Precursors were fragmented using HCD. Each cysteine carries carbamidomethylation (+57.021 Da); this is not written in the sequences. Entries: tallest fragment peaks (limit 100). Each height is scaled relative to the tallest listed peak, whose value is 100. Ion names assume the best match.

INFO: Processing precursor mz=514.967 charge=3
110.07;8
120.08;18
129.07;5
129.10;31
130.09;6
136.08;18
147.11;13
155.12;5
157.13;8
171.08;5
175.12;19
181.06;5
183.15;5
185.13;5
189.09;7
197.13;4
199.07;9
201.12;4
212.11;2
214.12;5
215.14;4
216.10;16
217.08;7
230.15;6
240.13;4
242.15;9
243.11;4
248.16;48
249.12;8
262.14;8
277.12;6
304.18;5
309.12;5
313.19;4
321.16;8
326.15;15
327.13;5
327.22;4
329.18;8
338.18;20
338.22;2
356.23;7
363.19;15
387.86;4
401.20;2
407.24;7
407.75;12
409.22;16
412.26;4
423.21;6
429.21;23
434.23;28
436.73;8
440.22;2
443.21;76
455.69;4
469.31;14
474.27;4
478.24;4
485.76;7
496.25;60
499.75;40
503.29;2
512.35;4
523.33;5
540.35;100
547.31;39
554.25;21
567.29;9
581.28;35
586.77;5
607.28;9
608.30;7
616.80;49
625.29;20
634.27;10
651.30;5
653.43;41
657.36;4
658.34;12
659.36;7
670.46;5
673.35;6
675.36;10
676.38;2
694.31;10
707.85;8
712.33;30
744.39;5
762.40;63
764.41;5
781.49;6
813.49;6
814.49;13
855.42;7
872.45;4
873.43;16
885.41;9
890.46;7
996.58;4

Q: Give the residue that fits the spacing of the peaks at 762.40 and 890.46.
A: Taking the difference yields 128.06, in agreement with glutamine (Q), residue mass 128.06.

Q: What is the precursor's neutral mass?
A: Neutral mass: 1541.879 Da; formula: (m/z − 1.00728) × 3.

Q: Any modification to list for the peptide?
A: No, there is none to report.

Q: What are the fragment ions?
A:
ion	m/z
y1	147.11
y2	248.16
y3	363.19
y4	434.23
y5	547.31
y6	675.36
y7	762.40
y8	890.46
b3	356.23
b4	469.31
b5	540.35
b6	653.43
b6^2	327.22
b7	781.49
b9	996.58
y1-H2O	129.10
y1-NH3	130.09
y2-H2O	230.15
y6-H2O	657.36
y6-NH3	658.34
y6-H2O^2	329.18
y7-H2O	744.39
y8-H2O	872.45
y8-NH3	873.43
y8-H2O^2	436.73
b2-NH3	240.13
b2-H2O^2	120.08
b3-H2O	338.22
b5-NH3	523.33
a5	512.35
internal-ALQ	313.19
internal-LADT	401.20
internal-QVLA	412.26

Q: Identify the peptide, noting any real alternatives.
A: KQVLALQSQLADTK, 0.99

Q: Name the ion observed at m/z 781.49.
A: m/z 781.49 represents b7, namely the first 7 residues (KQVLALQ), charge 1+.

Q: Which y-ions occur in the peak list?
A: y1, y2, y3, y4, y5, y6, y7 and y8.